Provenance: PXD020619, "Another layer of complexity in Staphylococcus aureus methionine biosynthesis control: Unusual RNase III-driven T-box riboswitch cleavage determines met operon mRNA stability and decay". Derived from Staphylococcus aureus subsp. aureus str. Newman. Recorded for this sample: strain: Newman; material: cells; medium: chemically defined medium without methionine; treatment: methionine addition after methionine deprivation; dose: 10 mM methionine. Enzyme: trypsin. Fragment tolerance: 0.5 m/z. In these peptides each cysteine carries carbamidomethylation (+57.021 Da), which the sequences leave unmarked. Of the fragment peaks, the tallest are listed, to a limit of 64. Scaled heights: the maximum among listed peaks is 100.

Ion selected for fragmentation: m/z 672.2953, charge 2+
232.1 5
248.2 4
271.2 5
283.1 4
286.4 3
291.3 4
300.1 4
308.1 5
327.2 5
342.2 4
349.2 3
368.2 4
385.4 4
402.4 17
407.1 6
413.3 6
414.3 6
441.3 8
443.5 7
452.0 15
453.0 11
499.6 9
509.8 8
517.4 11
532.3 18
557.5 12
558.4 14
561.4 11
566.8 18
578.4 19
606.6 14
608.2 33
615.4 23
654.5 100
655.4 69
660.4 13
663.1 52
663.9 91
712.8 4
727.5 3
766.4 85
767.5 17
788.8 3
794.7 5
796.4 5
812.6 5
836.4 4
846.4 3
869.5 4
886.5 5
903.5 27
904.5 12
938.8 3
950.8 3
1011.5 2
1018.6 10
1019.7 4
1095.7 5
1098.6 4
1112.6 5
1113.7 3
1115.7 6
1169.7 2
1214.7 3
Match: NPNDHPHGGGEGR
Assignment confidence: firm, 99%
Mods: none; Theoretical neutral mass: 1342.5763 Da; Precursor mass error: -0.2 ppm; Matched intensity: 41%; Bonds covered: 9 of 12; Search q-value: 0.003; Source protein: Large ribosomal subunit protein uL2 (rplB, A6QJ89); Observed mass: 1342.576 Da; Cleavage: one end was not made by the enzyme
Peaks accounted for:
mz,ion
766.4,y8
663.1,precursor-H2O²⁺
903.5,y9
615.4,y12²⁺
578.4,b5
532.3,y6
566.8,y11²⁺
767.5,y8 iso1
606.6,y12-H2O²⁺
904.5,y9 iso1
561.4,b5-NH3
1018.6,y10
509.8,y10²⁺
441.3,b4
413.3,a4
1112.6,b11
886.5,y9-NH3
232.1,y2
308.1,b3-H2O
869.5,b8
1019.7,y10 iso1
1113.7,b11 iso1
1169.7,b12